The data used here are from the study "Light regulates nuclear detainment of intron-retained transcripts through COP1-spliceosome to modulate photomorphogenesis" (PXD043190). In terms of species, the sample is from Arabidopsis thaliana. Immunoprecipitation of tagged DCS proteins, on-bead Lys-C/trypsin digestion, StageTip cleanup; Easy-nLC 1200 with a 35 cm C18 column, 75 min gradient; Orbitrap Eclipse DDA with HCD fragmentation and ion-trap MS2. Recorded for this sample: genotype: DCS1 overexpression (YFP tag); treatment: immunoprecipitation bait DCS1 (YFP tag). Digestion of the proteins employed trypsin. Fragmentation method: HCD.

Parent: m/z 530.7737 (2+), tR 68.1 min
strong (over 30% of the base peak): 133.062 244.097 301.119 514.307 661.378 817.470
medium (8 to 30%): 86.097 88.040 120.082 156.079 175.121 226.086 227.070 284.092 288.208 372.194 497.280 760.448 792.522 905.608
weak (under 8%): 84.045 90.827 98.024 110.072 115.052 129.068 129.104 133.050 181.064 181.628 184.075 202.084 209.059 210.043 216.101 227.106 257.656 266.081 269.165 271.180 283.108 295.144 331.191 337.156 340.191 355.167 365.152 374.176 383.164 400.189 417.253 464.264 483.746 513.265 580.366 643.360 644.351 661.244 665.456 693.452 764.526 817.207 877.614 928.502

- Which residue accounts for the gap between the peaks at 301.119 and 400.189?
  The gap equals 99.070 and corresponds to valine (V), which has a residue mass of 99.068.

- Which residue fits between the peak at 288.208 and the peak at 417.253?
  The residue matching the gap of 129.045 is glutamate (E), residue mass 129.043.

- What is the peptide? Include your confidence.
  DQGVFPEIR
Chance of being right: 0.99

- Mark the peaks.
  84.045: imm. E-H2O
86.097: imm. L/I
88.040: a1+
120.082: imm. F
175.121: y1+
216.101: a2+
226.086: b2-H2O+
227.070: b2-NH3+
227.106: int(PE)
244.097: b2+
257.656: y4++
271.180: y2-NH3+
283.108: b3-H2O+
284.092: b3-NH3+
288.208: y2+
301.119: b3+
331.191: y5++
340.191: int(PEI)
372.194: a4+
374.176: int(FPE)
383.164: b4-NH3+
400.189: b4+
417.253: y3+
464.264: y8-H2O++
497.280: y4-NH3+
514.307: y4+
644.351: y5-NH3+
661.378: y5+
760.448: y6+
817.470: y7+
928.502: y8-NH3+

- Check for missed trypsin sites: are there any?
  Missed sites: 0.

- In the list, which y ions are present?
  y1, y2, y3, y4, y5, y6 and y7.

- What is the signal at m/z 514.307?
  It is y4+ at m/z 514.307: the last 4 residues (PEIR), charge 1+.

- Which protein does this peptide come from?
  Large ribosomal subunit protein uL5c (RPL5, O04603), residues 189 to 197.